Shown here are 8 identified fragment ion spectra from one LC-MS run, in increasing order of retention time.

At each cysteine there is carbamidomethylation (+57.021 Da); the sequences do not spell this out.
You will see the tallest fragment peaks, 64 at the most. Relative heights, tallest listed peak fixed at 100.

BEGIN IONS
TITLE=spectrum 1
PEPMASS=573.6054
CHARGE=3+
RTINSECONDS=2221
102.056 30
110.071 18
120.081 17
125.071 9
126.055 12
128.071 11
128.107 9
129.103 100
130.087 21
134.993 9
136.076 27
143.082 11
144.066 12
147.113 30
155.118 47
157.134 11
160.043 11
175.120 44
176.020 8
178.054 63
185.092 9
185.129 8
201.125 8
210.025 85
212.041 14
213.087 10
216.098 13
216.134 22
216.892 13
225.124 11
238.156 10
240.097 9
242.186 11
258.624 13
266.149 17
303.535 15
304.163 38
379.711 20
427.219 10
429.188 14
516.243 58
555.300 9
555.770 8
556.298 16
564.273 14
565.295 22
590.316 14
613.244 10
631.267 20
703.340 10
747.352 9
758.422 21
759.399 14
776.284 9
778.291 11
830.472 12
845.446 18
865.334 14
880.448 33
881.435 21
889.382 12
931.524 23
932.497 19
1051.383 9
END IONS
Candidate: IKDPLTGESM[Oxidation]DPDER
Estimated confidence: 99%
Mods: oxidation on M10
Elemental formula: C70H115N19O29S
Calculated monoisotopic mass: 1717.7829 Da
Backbone bonds with an ion: 8 of 14
Order taken from the database: I1-K2, D3-T6, G7-E8, P12-D13
Assignments: 102.056 Imm-E, 175.120 y1, 242.186 b2, 258.624 y4^2, 304.163 y2, 516.243 y4, 631.267 y5, 778.291 y6, 865.334 y7, 1051.383 y9

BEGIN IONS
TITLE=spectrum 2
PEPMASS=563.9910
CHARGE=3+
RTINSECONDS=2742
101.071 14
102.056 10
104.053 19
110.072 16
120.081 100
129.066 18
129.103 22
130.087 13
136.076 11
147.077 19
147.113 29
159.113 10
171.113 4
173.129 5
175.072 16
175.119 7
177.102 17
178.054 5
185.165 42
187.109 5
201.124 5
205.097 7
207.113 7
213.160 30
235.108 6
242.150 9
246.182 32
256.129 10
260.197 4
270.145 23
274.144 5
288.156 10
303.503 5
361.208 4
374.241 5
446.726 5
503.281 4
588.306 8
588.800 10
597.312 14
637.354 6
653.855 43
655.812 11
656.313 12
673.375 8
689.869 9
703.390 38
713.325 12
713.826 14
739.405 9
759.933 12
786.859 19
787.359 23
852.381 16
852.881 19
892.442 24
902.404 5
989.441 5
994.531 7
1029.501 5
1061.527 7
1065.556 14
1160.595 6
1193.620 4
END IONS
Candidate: VIVAGAGGAAHLPGMVAAK
Estimated confidence: 85%
Mods: none
Elemental formula: C75H128N22O20S
Calculated monoisotopic mass: 1688.9396 Da
Backbone bonds with an ion: 4 of 18
Order taken from the database: V1-I2, A4-L12, P13-A18
Assignments: 104.053 Imm-M, 110.072 Imm-H, 129.103 y1-H2O, 130.087 y1-NH3, 147.113 y1, 185.165 a2, 201.124 y2-NH3, 213.160 b2, 242.150 int(VAA), 673.375 y7, 689.869 y16^2, 739.405 y17^2
Likely also present: SSIVLQADNKYIDVK (3+), giving 175.072 b2, 246.182 y2, 288.156 b3, 361.208 y3, 637.354 y5, 1065.556 y9, 1193.620 y10

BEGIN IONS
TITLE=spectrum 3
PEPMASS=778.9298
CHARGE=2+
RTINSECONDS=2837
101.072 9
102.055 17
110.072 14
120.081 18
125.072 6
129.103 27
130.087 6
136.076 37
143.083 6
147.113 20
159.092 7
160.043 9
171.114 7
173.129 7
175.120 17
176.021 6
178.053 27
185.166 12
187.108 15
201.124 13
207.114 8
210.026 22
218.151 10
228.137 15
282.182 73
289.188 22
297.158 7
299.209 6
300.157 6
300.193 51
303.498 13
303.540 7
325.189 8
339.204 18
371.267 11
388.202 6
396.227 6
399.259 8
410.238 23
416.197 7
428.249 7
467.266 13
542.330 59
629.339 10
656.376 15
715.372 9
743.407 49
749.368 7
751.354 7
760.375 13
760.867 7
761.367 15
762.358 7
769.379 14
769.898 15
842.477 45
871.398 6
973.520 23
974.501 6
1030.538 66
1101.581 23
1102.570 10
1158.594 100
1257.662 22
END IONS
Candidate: VSIVGAGMVSNPGVAAK
Estimated confidence: 99%
Mods: none
Elemental formula: C67H117N19O21S
Calculated monoisotopic mass: 1555.8392 Da
Backbone bonds with an ion: 13 of 16
Order taken from the database: V1-S2, P12-V14
Assignments: 129.103 y1-H2O, 130.087 y1-NH3, 143.083 int(AA), 147.113 y1, 171.114 int(VA), 187.108 b2, 201.124 y2-NH3, 218.151 y2, 228.137 int(VGA), 282.182 b3-H2O, 289.188 y3, 300.193 b3, 325.189 int(PGVA), 371.267 a4, 396.227 int(PGVAA), 399.259 b4, 428.249 y5-NH3, 542.330 y6, 629.339 y14^2, 656.376 y7, 715.372 b8, 743.407 y8, 842.477 y9, 973.520 y10, 1030.538 y11, 1101.581 y12, 1158.594 y13, 1257.662 y14

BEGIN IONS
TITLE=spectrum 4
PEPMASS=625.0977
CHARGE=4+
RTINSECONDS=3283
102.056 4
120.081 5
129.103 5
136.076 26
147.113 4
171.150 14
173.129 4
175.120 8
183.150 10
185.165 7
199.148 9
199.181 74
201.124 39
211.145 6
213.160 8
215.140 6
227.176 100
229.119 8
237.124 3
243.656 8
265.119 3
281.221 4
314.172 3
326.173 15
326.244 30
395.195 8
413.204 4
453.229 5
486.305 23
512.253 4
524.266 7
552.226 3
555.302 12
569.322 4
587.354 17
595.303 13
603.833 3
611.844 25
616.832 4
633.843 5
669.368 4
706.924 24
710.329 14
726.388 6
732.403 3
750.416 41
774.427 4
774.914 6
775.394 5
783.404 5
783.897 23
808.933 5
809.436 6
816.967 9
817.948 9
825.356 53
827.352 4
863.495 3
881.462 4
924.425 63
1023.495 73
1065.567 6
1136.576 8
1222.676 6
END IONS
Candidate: NKKEDQPIGVIPIDSIYTPITR
Estimated confidence: 90%
Mods: none
Elemental formula: C112H185N29O35
Calculated monoisotopic mass: 2496.3588 Da
Backbone bonds with an ion: 9 of 21
Order taken from the database: N1-V10, P12-I13, P19-T21
Assignments: 102.056 Imm-E, 136.076 Imm-Y, 175.120 y1, 243.656 y4^2, 326.173 int(PID), 413.204 int(PIDS), 486.305 y4, 555.302 b10^2, 587.354 y5, 611.844 b11^2, 732.403 y6-H2O, 750.416 y6, 774.427 b14^2, 808.933 b15-H2O^2, 809.436 b15-NH3^2, 817.948 b15^2, 863.495 y7, 1065.567 y9, 1222.676 b11
Likely also present: ILVVDDAAFMR (2+), giving 227.176 b2, 326.244 b3, 453.229 y3, 524.266 y4, 595.303 y5, 710.329 y6, 825.356 y7, 924.425 y8, 1023.495 y9, 1136.576 y10

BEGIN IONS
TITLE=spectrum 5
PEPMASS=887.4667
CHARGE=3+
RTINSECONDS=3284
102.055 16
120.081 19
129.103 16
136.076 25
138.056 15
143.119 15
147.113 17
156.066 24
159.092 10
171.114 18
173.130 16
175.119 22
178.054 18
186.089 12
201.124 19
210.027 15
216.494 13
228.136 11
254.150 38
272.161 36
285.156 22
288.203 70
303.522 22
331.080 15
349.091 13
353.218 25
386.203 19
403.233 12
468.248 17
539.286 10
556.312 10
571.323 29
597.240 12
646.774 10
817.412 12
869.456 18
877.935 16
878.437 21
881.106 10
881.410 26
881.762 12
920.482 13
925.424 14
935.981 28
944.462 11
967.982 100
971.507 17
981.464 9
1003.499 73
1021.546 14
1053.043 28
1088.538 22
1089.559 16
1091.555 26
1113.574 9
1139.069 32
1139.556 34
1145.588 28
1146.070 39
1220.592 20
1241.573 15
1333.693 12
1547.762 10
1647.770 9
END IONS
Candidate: GITVNAVAPGFIETDM[Oxidation]TDKLPADLR
Estimated confidence: 99%
Mods: oxidation on M16
Elemental formula: C116H190N30O39S
Calculated monoisotopic mass: 2659.3527 Da
Backbone bonds with an ion: 12 of 24
Order taken from the database: G1-I2, P9-F11, I12-L20, P21-A22
Assignments: 102.055 Imm-E, 120.081 Imm-F, 143.119 a2, 171.114 b2, 173.130 int(TV-CO), 175.119 y1, 186.089 int(NA), 201.124 int(TV), 254.150 b3-H2O, 272.161 b3, 285.156 int(VNA), 288.203 y2, 353.218 b4-H2O, 386.203 y3-NH3, 403.233 y3, 468.248 b5-NH3, 539.286 b6-NH3, 556.312 b6, 571.323 y5, 817.412 y14^2, 935.981 y17-CH4SO^2, 967.982 y17^2, 971.507 y18-CH4SO^2, 1003.499 y18^2, 1053.043 y19^2, 1088.538 y20^2, 1113.574 y21-CH4SO^2, 1145.588 y21^2

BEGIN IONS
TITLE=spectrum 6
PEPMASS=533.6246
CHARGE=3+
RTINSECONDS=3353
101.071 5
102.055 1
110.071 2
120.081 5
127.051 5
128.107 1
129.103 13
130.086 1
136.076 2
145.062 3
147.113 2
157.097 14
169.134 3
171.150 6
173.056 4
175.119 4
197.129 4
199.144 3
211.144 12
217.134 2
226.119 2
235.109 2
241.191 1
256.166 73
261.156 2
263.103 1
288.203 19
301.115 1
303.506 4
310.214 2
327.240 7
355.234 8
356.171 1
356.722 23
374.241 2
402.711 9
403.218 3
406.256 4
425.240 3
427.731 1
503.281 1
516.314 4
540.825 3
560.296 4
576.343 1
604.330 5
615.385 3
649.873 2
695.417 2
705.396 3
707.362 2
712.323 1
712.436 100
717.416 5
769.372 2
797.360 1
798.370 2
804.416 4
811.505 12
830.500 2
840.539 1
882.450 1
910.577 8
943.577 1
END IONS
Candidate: GDQFAHLIITELNK
Estimated confidence: 90%
Mods: none
Elemental formula: C72H115N19O22
Calculated monoisotopic mass: 1597.8464 Da
Backbone bonds with an ion: 12 of 13
Order taken from the database: G1-D2
Assignments: 101.071 Imm-Q, 102.055 Imm-E, 110.071 Imm-H, 120.081 Imm-F, 129.103 y1-H2O, 130.086 y1-NH3, 145.062 a2, 147.113 y1, 173.056 b2, 261.156 y2, 301.115 b3, 374.241 y3, 503.281 y4, 540.825 y9^2, 576.343 y10^2, 604.330 y5, 649.873 y11^2, 705.396 y12-NH3^2, 717.416 y6, 769.372 b7, 830.500 y7, 882.450 b8, 943.577 y8
Likely also present: GVVVPVIDLR (2+), giving 157.097 b2, 175.119 y1, 256.166 b3, 288.203 y2, 355.234 b4, 516.314 y4, 615.385 y5, 712.436 y6, 811.505 y7, 910.577 y8

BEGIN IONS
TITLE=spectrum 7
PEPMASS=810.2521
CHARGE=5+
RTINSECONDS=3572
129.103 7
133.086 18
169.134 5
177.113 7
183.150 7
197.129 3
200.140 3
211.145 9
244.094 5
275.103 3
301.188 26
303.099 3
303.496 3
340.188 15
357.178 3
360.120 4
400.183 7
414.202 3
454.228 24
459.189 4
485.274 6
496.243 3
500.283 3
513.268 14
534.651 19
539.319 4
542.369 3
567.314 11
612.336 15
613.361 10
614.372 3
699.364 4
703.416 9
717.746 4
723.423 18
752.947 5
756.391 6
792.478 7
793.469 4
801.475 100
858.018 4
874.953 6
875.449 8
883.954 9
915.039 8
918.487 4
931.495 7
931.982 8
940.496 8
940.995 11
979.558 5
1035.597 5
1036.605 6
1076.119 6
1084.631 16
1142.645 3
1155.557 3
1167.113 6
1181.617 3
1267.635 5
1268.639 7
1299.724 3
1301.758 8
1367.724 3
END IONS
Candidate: VGDQIVSGPDADIKVGNTLPLENIPVGTVIHNIELKPGK
Estimated confidence: 90%
Mods: none
Elemental formula: C180H300N48O57
Calculated monoisotopic mass: 4046.2052 Da
Backbone bonds with an ion: 17 of 38
Order taken from the database: V1-Q4, P9-I13, K14-T18, P20-L21, G27-I30, H31-E34, L35-K36, P37-K39
Assignments: 129.103 a2, 169.134 int(PV-CO), 183.150 int(LP-CO), 197.129 int(PV), 211.145 int(LP), 244.094 int(DQ), 301.188 y3, 340.188 int(PLE), 357.178 int(DQI), 400.183 b4, 414.202 int(GDQI), 454.228 int(PLEN), 485.274 a5, 496.243 b5-NH3, 513.268 b5, 534.651 y15^3, 542.369 y5, 567.314 int(PLENI), 612.336 b6, 699.364 b7, 703.416 y13^2, 723.423 y20^3, 752.947 y14^2, 756.391 b8, 792.478 y15-H2O^2, 801.475 y15^2, 858.018 y16^2, 874.953 b18-H2O^2, 875.449 b18-NH3^2, 883.954 b18^2, 915.039 y17^2, 931.495 b19-H2O^2, 931.982 b19-NH3^2, 940.496 b19^2, 940.995 b19^2 isotope, 979.558 y18^2, 1035.597 y9, 1036.605 y9 isotope, 1076.119 y20-NH3^2, 1084.631 y20^2, 1167.113 b23^2, 1267.635 b13, 1268.639 b13 isotope

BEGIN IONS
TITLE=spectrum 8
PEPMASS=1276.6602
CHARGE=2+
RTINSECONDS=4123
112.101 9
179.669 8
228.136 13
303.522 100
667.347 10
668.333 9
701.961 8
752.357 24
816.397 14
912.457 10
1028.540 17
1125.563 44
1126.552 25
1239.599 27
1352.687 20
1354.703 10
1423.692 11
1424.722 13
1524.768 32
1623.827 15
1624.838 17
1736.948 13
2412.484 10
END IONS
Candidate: NLEQSLMLVTALNPYIGYENAAK
Estimated confidence: 90%
Mods: none
Elemental formula: C114H182N28O36S
Calculated monoisotopic mass: 2551.2992 Da
Backbone bonds with an ion: 8 of 22
Order taken from the database: N1-L2, E3-M7, T10-A11, P14-I16, G17-K23
Assignments: 228.136 b2, 667.347 b6-H2O, 668.333 b6-NH3, 752.357 y7, 816.397 b7, 912.457 b8-NH3, 1028.540 b9, 1125.563 y10, 1239.599 y11, 1352.687 y12, 1524.768 y14, 1623.827 y15, 1624.838 y15 isotope, 1736.948 y16

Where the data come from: The biological source of the sample is Cohnella sp. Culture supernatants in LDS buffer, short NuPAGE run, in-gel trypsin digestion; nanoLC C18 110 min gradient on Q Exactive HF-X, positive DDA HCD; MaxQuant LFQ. The sample: strain: 56 VKM B-36720; genome: JAZDQE000000000; material: culture supernatant (secretome); extract: in-gel tryptic digest. The peptides result from digestion with trypsin. Fragmentation was done with HCD.